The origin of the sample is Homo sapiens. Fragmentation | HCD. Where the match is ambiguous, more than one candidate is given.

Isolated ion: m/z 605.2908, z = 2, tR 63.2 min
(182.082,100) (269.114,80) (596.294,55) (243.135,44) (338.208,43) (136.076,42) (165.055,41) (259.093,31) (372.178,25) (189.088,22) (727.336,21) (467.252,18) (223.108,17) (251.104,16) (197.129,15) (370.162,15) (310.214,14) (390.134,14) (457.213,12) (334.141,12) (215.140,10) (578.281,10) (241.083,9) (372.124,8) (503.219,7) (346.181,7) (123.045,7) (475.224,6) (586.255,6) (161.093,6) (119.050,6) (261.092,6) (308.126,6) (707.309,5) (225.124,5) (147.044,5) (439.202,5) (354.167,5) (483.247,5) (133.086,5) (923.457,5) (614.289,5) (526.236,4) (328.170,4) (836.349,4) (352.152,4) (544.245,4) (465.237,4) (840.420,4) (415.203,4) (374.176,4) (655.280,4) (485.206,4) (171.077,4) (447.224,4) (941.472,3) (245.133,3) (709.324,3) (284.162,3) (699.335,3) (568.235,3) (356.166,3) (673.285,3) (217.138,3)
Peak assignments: {"136.076": "Y immonium", "161.093": "int. TS-CO", "171.077": "int. TS-H2O", "182.082": "y1", "189.088": "int. TS", "197.129": "a2", "215.140": "int. LT", "217.138": "int. ML-CO", "225.124": "b2", "241.083": "int. EE-H2O", "243.135": "int. LE", "245.133": "int. ML", "251.104": "y2-H2O", "259.093": "int. EE", "261.092": "int. EM", "269.114": "y2", "310.214": "a3", "328.170": "int. MLT-H2O", "338.208": "b3", "346.181": "int. MLT", "352.152": "y3-H2O", "354.167": "int. LEE-H2O", "356.166": "int. EML-H2O", "370.162": "y3", "372.124": "int. EEM-H2O", "372.178": "int. LEE", "374.176": "int. EML", "390.134": "int. EEM", "465.237": "y4-H2O", "467.252": "b4", "475.224": "int. EMLT", "483.247": "y4", "503.219": "int. LEEM", "578.281": "b5-H2O", "596.294": "b5", "614.289": "y5", "709.324": "b6-H2O", "727.336": "b6", "840.420": "b7", "923.457": "b8-H2O", "941.472": "b8"}
Proposed peptides:
1. (-17.03)-QLLEEMLTSY, probability 0.99
Molecular formula: C54H84N10O19S
Monoisotopic mass: 1208.5635 Da
Error: +2.9 ppm
Bond coverage: 8 of 9
Protein match: Protein phosphatase 1B (PPM1B, O75688)